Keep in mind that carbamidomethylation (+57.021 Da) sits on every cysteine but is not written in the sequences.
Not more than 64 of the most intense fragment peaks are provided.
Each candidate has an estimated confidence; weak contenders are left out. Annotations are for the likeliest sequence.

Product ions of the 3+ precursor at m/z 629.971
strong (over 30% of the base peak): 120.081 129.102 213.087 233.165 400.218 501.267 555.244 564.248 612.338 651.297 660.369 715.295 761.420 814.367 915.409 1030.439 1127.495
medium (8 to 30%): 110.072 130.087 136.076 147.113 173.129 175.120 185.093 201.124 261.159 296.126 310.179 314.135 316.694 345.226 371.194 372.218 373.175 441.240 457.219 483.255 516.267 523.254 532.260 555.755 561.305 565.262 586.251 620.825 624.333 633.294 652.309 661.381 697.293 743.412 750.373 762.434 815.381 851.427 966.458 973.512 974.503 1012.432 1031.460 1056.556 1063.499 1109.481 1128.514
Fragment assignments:
- 715.295: y5
- 564.248: y9++
- 761.420: b7
- 213.087: int. PD
- 233.165: a2
- 814.367: y6
- 129.102: y1-H2O
- 400.218: int. KN[Deamidated]GV
- 555.244: y9-H2O++
- 915.409: y7
- 1127.495: y9
- 1030.439: y8
- 120.081: imm(F)
- 660.369: b6
- 651.297: y5-CH4SO
- 586.251: y4
- 314.135: int. TPD
- 147.113: y1
- 1109.481: y9-H2O
- 185.093: int. PD-CO
- 296.126: int. TPD-H2O
- 743.412: b7-H2O
- 136.076: imm(Y)
- 1056.556: b10-H2O
- 457.219: y3
- 1063.499: y9-CH4SO
- 750.373: y6-CH4SO
- 373.175: int. N[Deamidated]GVT
- 310.179: y2
- 973.512: b9
- 173.129: int. VT-CO
- 697.293: y5-H2O
- 261.159: b2
- 1012.432: y8-H2O
- 201.124: int. VT
- 130.087: y1-NH3
- 561.305: b5
Call: FIKN[Deamidated]GVTPDTVEEM[Oxidation]YK
Reliability: 0.95
Matched intensity: 71% | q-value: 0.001 | Observed mass: 1886.891 Da

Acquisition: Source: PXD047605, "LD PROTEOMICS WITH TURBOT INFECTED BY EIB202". Derived from Scophthalmus maximus. Sample details: material: liver lipid droplets; time: 48 hours post-injection; treatment: PBS injection (control). The digest was prepared with trypsin. Fragmentation by HCD; spectra measured on Q Exactive HF.